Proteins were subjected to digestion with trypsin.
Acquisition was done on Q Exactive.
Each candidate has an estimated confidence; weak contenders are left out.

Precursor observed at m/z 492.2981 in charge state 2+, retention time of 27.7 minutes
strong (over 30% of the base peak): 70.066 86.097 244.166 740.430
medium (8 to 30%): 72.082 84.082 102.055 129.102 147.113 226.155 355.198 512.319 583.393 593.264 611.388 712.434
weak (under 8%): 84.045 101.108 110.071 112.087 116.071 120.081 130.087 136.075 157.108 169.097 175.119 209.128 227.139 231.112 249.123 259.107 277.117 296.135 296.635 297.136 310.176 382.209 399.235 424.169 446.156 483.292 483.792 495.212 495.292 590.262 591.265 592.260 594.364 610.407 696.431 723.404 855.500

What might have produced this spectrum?
RLEIVEPK (confidence 99%)

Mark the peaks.
Imm-P at 70.07, Imm-V at 72.08, Imm-E-H2O at 84.05, Imm-K-NH3 at 84.08, Imm-L/I at 86.10, Imm-K at 101.11, Imm-E at 102.06, Imm-R-NH3 at 112.09, y_1-H2O at 129.10, y_1-NH3 at 130.09, y_1 at 147.11, y_2-H2O at 226.16, y_2-NH3 at 227.14, y_2 at 244.17, y_3-H2O at 355.20, b_3-NH3 at 382.21, b_3 at 399.24, prec-H2O++ at 483.29, prec-H2O++ 13C at 483.79, b_4-NH3 at 495.29, b_4 at 512.32, a_5 at 583.39, b_5-NH3 at 594.36, b_5 at 611.39, a_6 at 712.43, b_6-NH3 at 723.40, b_6 at 740.43

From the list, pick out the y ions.
y1 and y2.